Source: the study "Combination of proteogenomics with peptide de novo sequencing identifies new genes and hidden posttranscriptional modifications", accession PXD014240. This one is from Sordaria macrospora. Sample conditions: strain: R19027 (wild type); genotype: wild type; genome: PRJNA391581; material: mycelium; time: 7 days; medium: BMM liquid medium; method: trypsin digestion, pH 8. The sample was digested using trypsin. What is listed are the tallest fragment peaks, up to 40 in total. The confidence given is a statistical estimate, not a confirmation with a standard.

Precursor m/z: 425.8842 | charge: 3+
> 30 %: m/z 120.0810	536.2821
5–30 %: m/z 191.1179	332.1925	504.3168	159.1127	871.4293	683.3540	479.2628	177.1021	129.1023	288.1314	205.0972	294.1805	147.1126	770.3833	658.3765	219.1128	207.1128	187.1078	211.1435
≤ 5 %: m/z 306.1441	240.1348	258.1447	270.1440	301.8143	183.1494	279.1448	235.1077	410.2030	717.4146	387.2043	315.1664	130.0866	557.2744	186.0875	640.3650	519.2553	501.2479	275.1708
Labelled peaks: y1 = 147.1126; y2 = 275.1708; y3 = 332.1925; y4 = 479.2628; y4 2+ = 240.1348; y5 = 536.2821; y6 = 683.3540; y7 = 770.3833; y8 = 871.4293; b2 = 219.1128; b3 = 306.1441; y1-H2O = 129.1023; y1-NH3 = 130.0866; y2-NH3 = 258.1447; y3-NH3 = 315.1664; y5-NH3 = 519.2553; b3-H2O = 288.1314; b4-H2O = 387.2043; a2 = 191.1179; internal SV-CO = 159.1127; internal FG-CO = 177.1021; internal GQ = 186.0875; internal SV = 187.1078; internal FG = 205.0972; internal FS-CO = 207.1128; internal FS = 235.1077; imm F = 120.0810
Putative IDs:
#1 AFSVTSFGFGQK [0.99]
Formula: C60H86N14O17
Calculated monoisotopic mass: 1274.6295 Da
Bond coverage: 10 of 11
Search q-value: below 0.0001
From protein: Fatty acid synthase subunit alpha (SMACR_00841, A0A8S8ZM27)
Position in protein: 1166-1177
Neutral mass: 1274.631 Da